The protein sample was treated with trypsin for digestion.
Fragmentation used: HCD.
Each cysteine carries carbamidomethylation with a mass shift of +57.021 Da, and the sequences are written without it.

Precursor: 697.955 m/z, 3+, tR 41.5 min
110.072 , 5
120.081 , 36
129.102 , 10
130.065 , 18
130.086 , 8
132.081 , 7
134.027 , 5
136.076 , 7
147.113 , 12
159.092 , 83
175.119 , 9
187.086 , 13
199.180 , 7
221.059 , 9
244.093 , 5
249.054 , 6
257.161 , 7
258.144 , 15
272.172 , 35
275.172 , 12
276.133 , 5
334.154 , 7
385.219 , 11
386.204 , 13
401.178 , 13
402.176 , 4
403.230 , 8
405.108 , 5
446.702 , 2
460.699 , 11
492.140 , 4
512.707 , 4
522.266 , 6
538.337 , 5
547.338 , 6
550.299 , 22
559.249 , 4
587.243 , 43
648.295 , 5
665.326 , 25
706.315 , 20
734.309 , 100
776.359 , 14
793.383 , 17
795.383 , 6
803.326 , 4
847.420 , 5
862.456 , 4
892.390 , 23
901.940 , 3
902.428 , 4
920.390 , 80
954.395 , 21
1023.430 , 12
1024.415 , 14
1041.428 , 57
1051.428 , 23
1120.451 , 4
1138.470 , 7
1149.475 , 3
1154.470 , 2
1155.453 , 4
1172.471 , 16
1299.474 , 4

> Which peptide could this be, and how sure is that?
#1 REDGEFWMSCQ(deam)DFQQK (0.99)

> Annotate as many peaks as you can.
immonium F 120.081 | y1-18 129.102 | y1-17 130.086 | y1 147.113 | immonium W 159.092 | y2-18 257.161 | y2-17 258.144 | y2 275.172 | FQ internal 276.133 | FW internal 334.154 | y3-18 385.219 | y3-17 386.204 | b3 401.178 | y3 403.230 | CQ(deam)D internal 405.108 | b7^2+ 460.699 | SCQ(deam)D internal 492.140 | y8-17^2+ 512.707 | y4 550.299 | a5 559.249 | b5 587.243 | y5-17 648.295 | y5 665.326 | a6 706.315 | b6 734.309 | y6-18 776.359 | a7 892.390 | b7 920.390 | y7 954.395 | y8-18 1023.430 | y8 1041.428 | b8 1051.428 | b9-18 1120.451 | b9 1138.470 | y9-18 1154.470 | y9-17 1155.453 | y9 1172.471